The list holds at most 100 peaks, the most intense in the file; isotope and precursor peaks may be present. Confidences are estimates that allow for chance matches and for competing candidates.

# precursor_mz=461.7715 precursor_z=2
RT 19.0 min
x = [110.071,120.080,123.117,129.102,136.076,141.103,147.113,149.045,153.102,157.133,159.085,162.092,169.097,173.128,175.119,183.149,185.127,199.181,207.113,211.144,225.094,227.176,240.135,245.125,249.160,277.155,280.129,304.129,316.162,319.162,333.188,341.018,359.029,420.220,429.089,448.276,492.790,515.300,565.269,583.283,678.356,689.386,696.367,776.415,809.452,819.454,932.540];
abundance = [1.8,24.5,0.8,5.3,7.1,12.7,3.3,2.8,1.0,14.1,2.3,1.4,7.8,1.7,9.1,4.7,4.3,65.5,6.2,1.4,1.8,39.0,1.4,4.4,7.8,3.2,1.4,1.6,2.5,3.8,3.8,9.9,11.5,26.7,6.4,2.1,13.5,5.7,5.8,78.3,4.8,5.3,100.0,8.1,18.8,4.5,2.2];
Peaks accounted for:
ion	m/z
y1 +K	147.113
y5	583.283
y6 +L	696.367
y7 +L	809.452
b2 +IL	227.176
y1-H2O	129.102
y5-H2O	565.269
y6-H2O	678.356
a2	199.181
Possible sequences:
1. ILLNPQD(-18.01)K - 85%
PTMs: dehydration on D7
Share of listed intensity explained: 58%
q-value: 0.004
From protein: Polymeric immunoglobulin receptor (PIGR, P01833)
Position in protein: 297-304
Measured neutral mass: 921.528 Da

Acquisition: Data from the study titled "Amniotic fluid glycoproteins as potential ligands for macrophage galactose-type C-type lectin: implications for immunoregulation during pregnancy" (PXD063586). Organism(s): Homo sapiens. Experimental condition: material: amniotic fluid. The proteins underwent trypsin digestion. Source instrument: Orbitrap Exploris 480.